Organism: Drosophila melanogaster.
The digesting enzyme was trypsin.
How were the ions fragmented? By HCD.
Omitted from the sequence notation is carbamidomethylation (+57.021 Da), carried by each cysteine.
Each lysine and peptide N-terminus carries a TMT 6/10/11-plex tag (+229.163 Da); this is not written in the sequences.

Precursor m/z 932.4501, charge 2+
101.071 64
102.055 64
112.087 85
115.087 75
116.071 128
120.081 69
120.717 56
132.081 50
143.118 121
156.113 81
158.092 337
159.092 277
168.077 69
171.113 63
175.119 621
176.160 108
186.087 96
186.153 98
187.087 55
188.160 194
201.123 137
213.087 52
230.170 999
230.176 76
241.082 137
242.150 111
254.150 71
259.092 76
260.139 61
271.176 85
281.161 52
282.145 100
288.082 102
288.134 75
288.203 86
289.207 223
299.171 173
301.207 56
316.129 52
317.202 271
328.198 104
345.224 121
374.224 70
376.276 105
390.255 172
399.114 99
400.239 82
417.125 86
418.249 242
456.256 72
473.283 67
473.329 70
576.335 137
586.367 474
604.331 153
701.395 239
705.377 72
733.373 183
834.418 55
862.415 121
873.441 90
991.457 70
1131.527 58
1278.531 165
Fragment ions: y1 = 175.119; y2 = 288.203; y3 = 345.224; y4 = 473.283; y5 = 586.367; y6 = 701.395; y8 = 873.441; y10 = 1131.527; b1 = 317.202; b2 = 418.249; b3 = 604.331; b4 = 733.373; b5 = 862.415; b6 = 991.457; b9 = 1278.531; y1-NH3 = 158.092; y2-NH3 = 271.176; y3-NH3 = 328.198; y4-NH3 = 456.256; b2-H2O = 400.239; a1 = 289.207; a2 = 390.255; a3 = 576.335; a4 = 705.377; a5 = 834.418; int GL-CO = 143.118; int GL = 171.113; int QG = 186.087; int EE-H2O = 241.082; int IQ = 242.150; int EE = 259.092; int TW-CO = 260.139; int GDD = 288.082; int TW = 288.134; int IQG = 299.171; int WE = 316.129; int EGDD = 417.125; imm. Q = 101.071; imm. E = 102.055; imm. R-NH3 = 112.087; imm. W = 159.092; cleaved tag = 230.170
First choice: STWEEEGDDIQGLR [99%]
Modifications: only the fixed ones
Molecular formula: C76[13C]4H123N20[15N]O30
Calculated mass: 1862.8849 Da
Mass error: +0.4 ppm
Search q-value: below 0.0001
Neutral mass: 1862.886 Da